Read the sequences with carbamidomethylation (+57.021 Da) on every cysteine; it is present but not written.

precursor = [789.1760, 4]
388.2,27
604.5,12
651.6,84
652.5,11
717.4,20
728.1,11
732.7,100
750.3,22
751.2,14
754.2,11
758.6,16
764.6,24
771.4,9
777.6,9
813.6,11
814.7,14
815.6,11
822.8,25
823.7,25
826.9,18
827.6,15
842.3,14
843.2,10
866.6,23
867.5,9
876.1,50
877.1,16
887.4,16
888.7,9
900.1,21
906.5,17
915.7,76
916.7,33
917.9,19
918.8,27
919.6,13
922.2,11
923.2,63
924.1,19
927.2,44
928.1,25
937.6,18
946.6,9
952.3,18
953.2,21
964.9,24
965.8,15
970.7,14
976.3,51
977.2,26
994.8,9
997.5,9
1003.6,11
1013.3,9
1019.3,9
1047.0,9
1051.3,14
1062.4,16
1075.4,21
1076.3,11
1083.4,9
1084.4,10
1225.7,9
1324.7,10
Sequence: VEATKFTEVGYVGKEVDSIIRDLTDAAVK (firm)
Elemental formula: C140H229N35O47
Theoretical neutral mass: 3152.6605 Da
Share of listed intensity explained: 43%
Bond coverage: 16 of 28
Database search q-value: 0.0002
Neutral mass: 3152.675 Da
Stretches of unproven order: V1-E2, A3-K5, F6-T7, V16-D17, I19-D22, T24-D25, A26-K29
Assignments:
ion	m/z
y4+	388.2
y6+	604.5
y12++	651.6
y7+	717.4
y14++	758.6
b7+	777.6
y15++	822.8
y24+++	876.1
y16++	887.4
b8+	906.5
y17++	915.7
b25+++	923.2
b17++	927.2
b18++	970.7
y27+++	976.3
b10+	1062.4
y20++	1075.4
b11+	1225.7
b12+	1324.7

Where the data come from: Protease used: trypsin. MS instrument: LTQ Orbitrap Elite | fragmentation: CID. The fragment scans are low resolution (about ±0.5 m/z).